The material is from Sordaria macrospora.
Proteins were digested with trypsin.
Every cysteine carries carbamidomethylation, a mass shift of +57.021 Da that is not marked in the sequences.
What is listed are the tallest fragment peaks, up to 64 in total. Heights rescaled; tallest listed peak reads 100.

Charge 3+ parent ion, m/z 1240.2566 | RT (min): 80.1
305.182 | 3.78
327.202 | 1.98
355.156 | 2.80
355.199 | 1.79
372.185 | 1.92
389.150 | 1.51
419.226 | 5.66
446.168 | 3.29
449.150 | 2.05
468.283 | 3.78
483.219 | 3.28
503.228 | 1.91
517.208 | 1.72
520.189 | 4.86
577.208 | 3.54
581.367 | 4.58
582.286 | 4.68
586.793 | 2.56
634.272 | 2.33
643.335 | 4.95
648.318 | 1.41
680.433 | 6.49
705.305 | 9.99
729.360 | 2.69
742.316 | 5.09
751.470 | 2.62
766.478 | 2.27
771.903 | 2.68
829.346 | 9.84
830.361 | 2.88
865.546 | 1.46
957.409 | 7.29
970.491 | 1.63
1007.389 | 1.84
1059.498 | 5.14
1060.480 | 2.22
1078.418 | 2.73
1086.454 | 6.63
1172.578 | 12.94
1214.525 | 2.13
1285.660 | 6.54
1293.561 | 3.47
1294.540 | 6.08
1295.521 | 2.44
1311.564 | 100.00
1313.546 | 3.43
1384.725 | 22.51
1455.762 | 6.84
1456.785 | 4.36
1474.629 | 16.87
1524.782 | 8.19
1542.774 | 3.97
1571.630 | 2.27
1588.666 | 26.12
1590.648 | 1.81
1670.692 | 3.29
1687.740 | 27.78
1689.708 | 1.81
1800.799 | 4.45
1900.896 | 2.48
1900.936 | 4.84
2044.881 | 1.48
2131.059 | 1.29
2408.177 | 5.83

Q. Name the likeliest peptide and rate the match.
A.
#1 AMMDAGKPGSIILVASMSGTIVNYPQEQSCYNASK (prob. 0.99)

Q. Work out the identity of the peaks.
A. 305.182 [y3] | 327.202 [int IVN] | 355.199 [int PGSI] | 372.185 [int DAGK] | 419.226 [y4] | 449.150 [b4] | 468.283 [int PGSII] | 483.219 [int PQEQ] | 520.189 [b5] | 577.208 [b6] | 581.367 [int PGSIIL] | 582.286 [y5] | 586.793 [b12++] | 643.335 [b13++] | 705.305 [b7] | 742.316 [y6] | 771.903 [b16++] | 829.346 [y7] | 957.409 [y8] | 1059.498 [b11] | 1086.454 [y9] | 1172.578 [b12] | 1214.525 [y10] | 1285.660 [b13] | 1293.561 [y11-H2O] | 1294.540 [y11-NH3] | 1311.564 [y11] | 1384.725 [b14] | 1455.762 [b15] | 1474.629 [y12] | 1524.782 [b16-H2O] | 1542.774 [b16] | 1571.630 [y13-NH3] | 1588.666 [y13] | 1670.692 [y14-NH3] | 1687.740 [y14] | 1800.799 [y15] | 1900.936 [b20-H2O] | 2131.059 [b22] | 2408.177 [b24]

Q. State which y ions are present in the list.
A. y3, y4, y5, y6, y7, y8, y9, y10, y11, y12, y13, y14 and y15.

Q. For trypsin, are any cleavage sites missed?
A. Zero missed sites.